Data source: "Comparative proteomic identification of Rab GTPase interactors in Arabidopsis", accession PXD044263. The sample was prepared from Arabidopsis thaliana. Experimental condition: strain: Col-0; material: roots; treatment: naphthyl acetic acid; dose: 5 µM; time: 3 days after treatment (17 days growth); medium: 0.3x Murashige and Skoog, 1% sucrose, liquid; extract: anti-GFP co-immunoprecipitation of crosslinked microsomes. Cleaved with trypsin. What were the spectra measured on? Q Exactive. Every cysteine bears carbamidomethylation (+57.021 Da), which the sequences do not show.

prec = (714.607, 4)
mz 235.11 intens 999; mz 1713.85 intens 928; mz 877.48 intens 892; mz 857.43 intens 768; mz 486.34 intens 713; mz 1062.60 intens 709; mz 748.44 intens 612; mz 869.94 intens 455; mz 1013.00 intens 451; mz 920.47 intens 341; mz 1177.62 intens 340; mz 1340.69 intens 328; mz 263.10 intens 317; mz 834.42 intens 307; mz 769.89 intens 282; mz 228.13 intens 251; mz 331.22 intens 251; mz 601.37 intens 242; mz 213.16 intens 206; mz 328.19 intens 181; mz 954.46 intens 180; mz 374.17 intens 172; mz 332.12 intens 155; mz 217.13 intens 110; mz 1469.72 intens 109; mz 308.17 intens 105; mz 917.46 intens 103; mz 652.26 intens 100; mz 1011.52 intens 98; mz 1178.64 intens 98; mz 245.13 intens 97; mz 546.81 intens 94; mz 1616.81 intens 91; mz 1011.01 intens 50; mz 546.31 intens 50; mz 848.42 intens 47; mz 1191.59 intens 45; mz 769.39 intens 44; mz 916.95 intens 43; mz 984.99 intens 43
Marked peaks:
486.34 y4
601.37 y5
748.44 y6
877.48 y7
1062.60 y9
1177.62 y10
1340.69 y11
1469.72 y12
1616.81 y13
1713.85 y14
857.43 y14++
954.46 y16++
1011.01 y17++
213.16 b2
328.19 b3
848.42 y14-H2O++
916.95 y15-H2O++
917.46 y15-NH3++
217.13 internal PF-CO
235.11 internal FS
245.13 internal PF
263.10 internal DF
308.17 internal IGH
374.17 internal PFE
652.26 internal PFEYD
1011.52 y17++ 13C
Peptide call: LVDFSSWIGHPFEYDGKEFDLVVR (0.99)
PTMs: none
Monoisotopic mass: 2854.3966 Da
Intensity explained: 75%
Cleavages seen: 14 of 23
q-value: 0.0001
Order not shown by the fragments: L1-V2, F4-W7, G9-H10, G16-K17, L21-R24